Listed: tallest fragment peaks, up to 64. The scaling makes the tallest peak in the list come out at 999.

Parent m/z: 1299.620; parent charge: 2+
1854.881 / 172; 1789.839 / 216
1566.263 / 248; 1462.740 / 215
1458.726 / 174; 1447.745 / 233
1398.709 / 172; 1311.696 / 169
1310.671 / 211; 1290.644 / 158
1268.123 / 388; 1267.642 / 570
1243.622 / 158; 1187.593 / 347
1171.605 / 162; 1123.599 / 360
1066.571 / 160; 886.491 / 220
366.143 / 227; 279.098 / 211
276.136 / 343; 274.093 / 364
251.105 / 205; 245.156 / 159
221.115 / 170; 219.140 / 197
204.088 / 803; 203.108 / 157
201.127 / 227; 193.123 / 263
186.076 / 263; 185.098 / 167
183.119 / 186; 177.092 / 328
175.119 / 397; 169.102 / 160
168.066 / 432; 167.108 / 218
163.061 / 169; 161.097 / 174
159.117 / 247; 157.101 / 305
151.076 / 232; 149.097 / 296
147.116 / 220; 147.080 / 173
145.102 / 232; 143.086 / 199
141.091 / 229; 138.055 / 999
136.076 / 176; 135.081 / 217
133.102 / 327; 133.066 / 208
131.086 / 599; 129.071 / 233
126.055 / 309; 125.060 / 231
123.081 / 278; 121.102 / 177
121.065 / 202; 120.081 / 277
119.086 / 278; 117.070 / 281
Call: FQLQEVMMEFQGPM[Oxidation]PAGMLIER [25%]; alternatively FQLQEVMM[Oxidation]EFQGPMPAGMLIER [20%]; alternatively FQLQEVM[Oxidation]MEFQGPMPAGMLIER [15%]; alternatively something unlisted [40%]
Too few site-determining ions to place the modification firmly.
Observed mass: 2597.225 Da
Peaks accounted for for the leading candidate: 175.119 [y1], 1123.599 [y11-CH4SO], 1187.593 [y11], 276.136 [b2], 120.081 [imm(F)], 886.491 [y8], 1462.740 [y13], 1290.644 [precursor-H2O^2+]

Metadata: The sample derives from Homo sapiens. Experimental condition: material: integrin adhesion complexes from keratinocytes; time: 72 h culture; extract: DTBP-crosslinked integrin adhesion complex isolation, in-gel trypsin digestion. The proteins had been digested by trypsin. The spectra were recorded on Q Exactive HF.